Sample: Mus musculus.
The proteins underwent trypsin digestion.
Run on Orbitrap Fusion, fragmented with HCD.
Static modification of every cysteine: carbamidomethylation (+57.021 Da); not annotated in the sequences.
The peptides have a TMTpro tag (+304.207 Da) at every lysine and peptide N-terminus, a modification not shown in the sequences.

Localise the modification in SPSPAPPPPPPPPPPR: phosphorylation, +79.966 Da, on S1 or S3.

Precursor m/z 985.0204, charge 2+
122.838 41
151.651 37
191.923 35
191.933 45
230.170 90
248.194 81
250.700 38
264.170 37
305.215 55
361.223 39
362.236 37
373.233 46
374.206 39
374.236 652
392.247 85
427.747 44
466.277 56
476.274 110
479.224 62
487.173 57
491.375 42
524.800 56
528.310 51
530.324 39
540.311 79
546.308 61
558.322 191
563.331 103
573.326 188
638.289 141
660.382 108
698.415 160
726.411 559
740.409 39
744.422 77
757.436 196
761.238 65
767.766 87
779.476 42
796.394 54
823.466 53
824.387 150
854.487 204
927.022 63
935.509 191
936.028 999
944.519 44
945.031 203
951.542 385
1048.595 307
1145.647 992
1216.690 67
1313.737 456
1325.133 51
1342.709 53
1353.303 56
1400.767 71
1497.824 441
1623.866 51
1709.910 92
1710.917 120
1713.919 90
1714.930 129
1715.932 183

The ion evidence from y14 at 1400.767 and y15 at 1497.824 matches a modified S1 and not a modification on S3. S[Phospho]PSPAPPPPPPPPPPR, with S1 as the site.

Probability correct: 99%
Assignments: parent-H3PO4²⁺ at 936.028; y11 at 1145.647; b5-H3PO4 at 726.411; y13 at 1313.737; y15 at 1497.824; y9 at 951.542; y10 at 1048.595; y8 at 854.487; y7 at 757.436; b3-H3PO4 at 558.322; y11²⁺ at 573.326; b5 at 824.387; b3-H2O at 638.289; y9²⁺ at 476.274; y6 at 660.382; y5 at 563.331; y14 at 1400.767; y12 at 1216.690; y5-NH3 at 546.308; y4 at 466.277; y10²⁺ at 524.800; tag ion at 305.215; a5 at 796.394; b6-H3PO4 at 823.466; y8²⁺ at 427.747; y7-NH3 at 740.409